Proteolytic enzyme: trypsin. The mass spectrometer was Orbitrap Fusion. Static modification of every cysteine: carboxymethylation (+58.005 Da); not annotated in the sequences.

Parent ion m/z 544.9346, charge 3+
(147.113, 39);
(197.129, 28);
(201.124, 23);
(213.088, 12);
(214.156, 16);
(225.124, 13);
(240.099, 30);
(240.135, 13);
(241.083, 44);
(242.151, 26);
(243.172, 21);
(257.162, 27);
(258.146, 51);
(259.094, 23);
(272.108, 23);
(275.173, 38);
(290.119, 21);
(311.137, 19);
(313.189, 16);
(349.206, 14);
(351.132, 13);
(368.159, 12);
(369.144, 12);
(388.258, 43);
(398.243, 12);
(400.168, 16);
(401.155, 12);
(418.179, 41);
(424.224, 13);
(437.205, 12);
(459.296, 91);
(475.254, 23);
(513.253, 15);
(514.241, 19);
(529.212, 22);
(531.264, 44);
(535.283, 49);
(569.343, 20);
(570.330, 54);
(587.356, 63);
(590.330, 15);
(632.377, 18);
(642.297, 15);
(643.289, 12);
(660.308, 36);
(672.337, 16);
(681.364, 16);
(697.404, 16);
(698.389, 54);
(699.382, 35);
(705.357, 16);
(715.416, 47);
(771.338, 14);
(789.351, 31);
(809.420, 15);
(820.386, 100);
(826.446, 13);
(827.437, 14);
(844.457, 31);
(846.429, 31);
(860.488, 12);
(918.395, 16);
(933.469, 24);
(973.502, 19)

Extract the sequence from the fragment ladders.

Precursor: m/z 544.9346; charge: 3+; neutral mass: 1631.782 Da.

y ions read from the C-terminal end; the starting point is water plus a proton (19.018):
y1 147.113: +128.095 = K
y2 275.173: +128.060 = Q
y3 388.258: +113.085 = L/I
y4 459.296: +71.038 = A
y5 587.356: +128.060 = Q
y6 715.416: +128.060 = Q
y7 844.457: +129.041 = E
y8 973.502: +129.045 = E
The gap from the last y ion to the whole peptide (MH+) is 659.29, which corresponds to unidentified residues

b ladder from the N-terminus, baseline proton = 1.007:
b2 290.119: +289.112 = maybe C(+58.01) + K; order not shown
b3 418.179: +128.060 = Q
b4 531.264: +113.085 = L/I
b5 660.308: +129.044 = E
b6 789.351: +129.043 = E
b7 918.395: +129.044 = E

Sequence with mass gaps: <289.112>QLEEEQQALQK. Each L may be isoleucine.

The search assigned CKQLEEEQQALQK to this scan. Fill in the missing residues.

C[Carboxymethyl]K accounts for the 289.112 gap (calc. 289.110).
Calculated mass 1631.782 Da; observed 1631.782 Da.

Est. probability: 0.99
Assignments:
147.113: y1
214.156: internal-QL-CO
241.083: internal-EE-H2O
242.151: internal-QL
257.162: y2-H2O
258.146: y2-NH3
259.094: internal-EE
272.108: b2-H2O
275.173: y2
290.119: b2
313.189: internal-QAL
388.258: y3
400.168: b3-H2O
401.155: b3-NH3
418.179: b3
459.296: y4
513.253: b4-H2O
514.241: b4-NH3
531.264: b4
570.330: y5-NH3
587.356: y5
642.297: b5-H2O
660.308: b5
698.389: y6-NH3
715.416: y6
771.338: b6-H2O
789.351: b6
826.446: y7-H2O
827.437: y7-NH3
844.457: y7
918.395: b7
973.502: y8